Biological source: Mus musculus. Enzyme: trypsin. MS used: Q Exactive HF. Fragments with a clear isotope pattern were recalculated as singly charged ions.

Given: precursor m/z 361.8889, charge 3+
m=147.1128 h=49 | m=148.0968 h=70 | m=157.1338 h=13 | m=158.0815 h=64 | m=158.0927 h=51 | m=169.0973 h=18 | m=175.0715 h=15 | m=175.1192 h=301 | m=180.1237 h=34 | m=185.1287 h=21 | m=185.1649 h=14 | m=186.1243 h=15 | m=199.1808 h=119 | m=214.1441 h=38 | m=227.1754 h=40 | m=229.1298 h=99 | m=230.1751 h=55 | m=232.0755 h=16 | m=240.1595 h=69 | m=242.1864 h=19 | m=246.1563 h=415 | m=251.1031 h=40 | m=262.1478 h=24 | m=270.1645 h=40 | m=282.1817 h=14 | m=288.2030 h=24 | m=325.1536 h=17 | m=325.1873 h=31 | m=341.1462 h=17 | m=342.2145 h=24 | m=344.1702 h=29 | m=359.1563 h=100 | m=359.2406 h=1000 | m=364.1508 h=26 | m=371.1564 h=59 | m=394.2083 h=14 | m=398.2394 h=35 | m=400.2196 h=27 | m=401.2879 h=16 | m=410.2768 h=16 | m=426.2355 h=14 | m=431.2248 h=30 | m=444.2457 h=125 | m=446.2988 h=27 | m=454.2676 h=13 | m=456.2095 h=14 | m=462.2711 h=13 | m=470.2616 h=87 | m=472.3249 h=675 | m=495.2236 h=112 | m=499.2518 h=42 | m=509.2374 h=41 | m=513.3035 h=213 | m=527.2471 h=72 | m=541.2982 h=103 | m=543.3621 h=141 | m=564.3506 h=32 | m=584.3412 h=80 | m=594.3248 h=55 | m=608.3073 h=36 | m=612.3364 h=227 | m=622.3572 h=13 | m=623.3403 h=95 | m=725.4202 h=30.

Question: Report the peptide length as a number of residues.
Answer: 10 residues in total.

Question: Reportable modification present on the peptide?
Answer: The answer is no.

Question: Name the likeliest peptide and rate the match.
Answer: LKDSPALIAR
Posterior probability: 99%

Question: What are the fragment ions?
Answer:
m/z 359.24: y3
m/z 472.32: y4
m/z 246.16: y2
m/z 175.12: y1
m/z 612.34: b6
m/z 513.30: a5
m/z 543.36: y5
m/z 444.25: b4
m/z 199.18: int(LI-CO)
m/z 541.30: b5
m/z 229.13: y2-NH3
m/z 584.34: a6
m/z 371.16: int(DSPA)
m/z 594.32: b6-H2O
m/z 158.09: y1-NH3
m/z 227.18: int(LI)
m/z 180.12: y3++
m/z 725.42: b7
m/z 342.21: y3-NH3
m/z 262.15: b5-H2O++
m/z 185.13: int(AL)
m/z 242.19: b2
m/z 169.10: int(PA)
m/z 282.18: int(PAL)
m/z 426.24: b4-H2O
m/z 157.13: int(AL-CO)

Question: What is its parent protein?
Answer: Pentatricopeptide repeat-containing protein 2, mitochondrial (Ptcd2, Q8R3K3), residues 315 to 324.

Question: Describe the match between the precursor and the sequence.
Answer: The m/z should be 361.8889 in theory, so the error is +0.1 ppm.